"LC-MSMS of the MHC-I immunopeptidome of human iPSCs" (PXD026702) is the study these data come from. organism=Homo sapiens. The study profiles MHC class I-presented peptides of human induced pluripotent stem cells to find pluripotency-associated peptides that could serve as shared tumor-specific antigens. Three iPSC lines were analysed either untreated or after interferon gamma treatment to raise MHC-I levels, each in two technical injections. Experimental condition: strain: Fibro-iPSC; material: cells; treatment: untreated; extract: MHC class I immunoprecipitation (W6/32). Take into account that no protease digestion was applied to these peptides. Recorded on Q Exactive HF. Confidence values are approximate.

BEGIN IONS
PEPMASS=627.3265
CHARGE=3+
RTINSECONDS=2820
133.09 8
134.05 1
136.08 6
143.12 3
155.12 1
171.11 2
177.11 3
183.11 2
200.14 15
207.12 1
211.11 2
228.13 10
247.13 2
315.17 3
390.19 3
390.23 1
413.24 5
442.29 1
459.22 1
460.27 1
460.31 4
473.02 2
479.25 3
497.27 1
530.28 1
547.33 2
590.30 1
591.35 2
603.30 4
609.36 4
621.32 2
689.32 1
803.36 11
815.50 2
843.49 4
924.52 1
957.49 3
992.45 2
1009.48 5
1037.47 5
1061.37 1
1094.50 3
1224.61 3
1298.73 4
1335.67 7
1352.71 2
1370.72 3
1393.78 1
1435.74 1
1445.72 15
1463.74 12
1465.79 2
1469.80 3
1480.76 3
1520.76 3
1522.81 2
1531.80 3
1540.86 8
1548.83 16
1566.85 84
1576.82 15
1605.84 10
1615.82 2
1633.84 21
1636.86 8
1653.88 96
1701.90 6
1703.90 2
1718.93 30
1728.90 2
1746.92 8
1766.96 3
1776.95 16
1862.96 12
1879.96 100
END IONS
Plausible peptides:
  [+42.0106]-SSTRSQNPHGLKQIGLD [very high, 99%]
Modifications: acetylation on the N-terminus; Elemental formula: C78H130N26O28; Calculated mass: 1878.9548 Da; Precursor mass error: +1.5 ppm; Bonds covered: 9 of 16; From protein: Cullin-1 (CUL1, Q13616); Taxon: Homo sapiens; Order not shown by the fragments: S1-Q6, P8-H9, L11-K12
Assigned peaks: 1879.96 parent, 1718.93 a16, 1633.84 b15, 1548.83 a14, 1576.82 b14, 1445.72 b13-18, 1463.74 b13, 803.36 b7, 1605.84 a15, 1746.92 b16, 1335.67 b12, 1009.48 a9, 1037.47 b9, 843.49 y8, 1094.50 b10, 1728.90 b16-18, 621.32 parent-18^3, 247.13 y2, 1615.82 b15-18, 134.05 y1, 1435.74 a13, 689.32 b6